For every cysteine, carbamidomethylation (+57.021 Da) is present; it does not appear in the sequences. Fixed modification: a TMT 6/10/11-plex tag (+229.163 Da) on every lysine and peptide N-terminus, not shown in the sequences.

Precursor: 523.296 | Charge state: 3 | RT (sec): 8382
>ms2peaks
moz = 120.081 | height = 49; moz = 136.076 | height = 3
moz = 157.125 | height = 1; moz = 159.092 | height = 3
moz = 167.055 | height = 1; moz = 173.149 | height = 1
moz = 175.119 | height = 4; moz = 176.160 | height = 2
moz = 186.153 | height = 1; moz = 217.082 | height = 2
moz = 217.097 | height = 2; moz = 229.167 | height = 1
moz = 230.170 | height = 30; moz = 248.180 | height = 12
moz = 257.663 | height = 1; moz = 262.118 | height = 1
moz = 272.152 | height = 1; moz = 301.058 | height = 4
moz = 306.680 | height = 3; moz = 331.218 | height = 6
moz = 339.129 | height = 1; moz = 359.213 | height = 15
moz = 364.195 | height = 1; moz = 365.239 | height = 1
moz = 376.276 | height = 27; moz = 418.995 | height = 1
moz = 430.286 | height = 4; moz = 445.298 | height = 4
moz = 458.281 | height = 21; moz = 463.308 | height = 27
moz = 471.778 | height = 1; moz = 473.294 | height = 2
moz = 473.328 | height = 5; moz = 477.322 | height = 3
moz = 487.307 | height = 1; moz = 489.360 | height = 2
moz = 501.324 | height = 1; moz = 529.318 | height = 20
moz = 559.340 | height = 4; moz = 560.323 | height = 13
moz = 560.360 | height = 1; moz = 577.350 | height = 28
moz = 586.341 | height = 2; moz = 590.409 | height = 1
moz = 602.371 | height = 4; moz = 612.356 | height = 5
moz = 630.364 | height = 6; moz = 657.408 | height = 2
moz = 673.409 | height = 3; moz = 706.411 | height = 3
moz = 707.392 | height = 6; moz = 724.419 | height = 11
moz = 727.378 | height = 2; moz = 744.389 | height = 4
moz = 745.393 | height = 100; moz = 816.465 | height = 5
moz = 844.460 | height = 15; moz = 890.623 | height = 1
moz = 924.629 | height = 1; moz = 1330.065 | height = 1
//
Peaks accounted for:
y1+ +K: 376.276
y2+ +S: 463.308
y3+ +N: 577.350
y4+ +F: 724.419
b1+ +E: 359.213
b2+ +V: 458.281
b3+ +A: 529.318
b4+ +T: 630.364
b5+ +D: 745.393
b6+ +V: 844.460
y2-H2O+: 445.298
y3-H2O+: 559.340
y3-NH3+: 560.323
y4-H2O+: 706.411
y4-NH3+: 707.392
b4-H2O+: 612.356
b5-H2O+: 727.378
a1+: 331.218
a2+: 430.286
a3+: 501.324
a4+: 602.371
a6+: 816.465
int. TD: 217.082
int. FN: 262.118
imm. F: 120.081
cleaved tag: 230.170
Leading candidate: EVATDVFNSK, 0.99
Explained intensity: 84%
Cleavages seen: 9 of 9
Protein match: Tumor necrosis factor alpha-induced protein 8 (TNFAIP8, O95379)
Organism: Homo sapiens
Observed mass: 1566.866 Da

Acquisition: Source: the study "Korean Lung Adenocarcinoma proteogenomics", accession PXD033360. Origin (species): Homo sapiens. Sample conditions: material: lung tissue; clinical group: never-smoker lung adenocarcinoma without EGFR or ALK alteration; extract: tryptic peptides, high-pH reversed-phase fraction, global proteome; fraction: 15. Enzymatic digestion was performed using trypsin. Instrument = Q Exactive; fragmentation = HCD.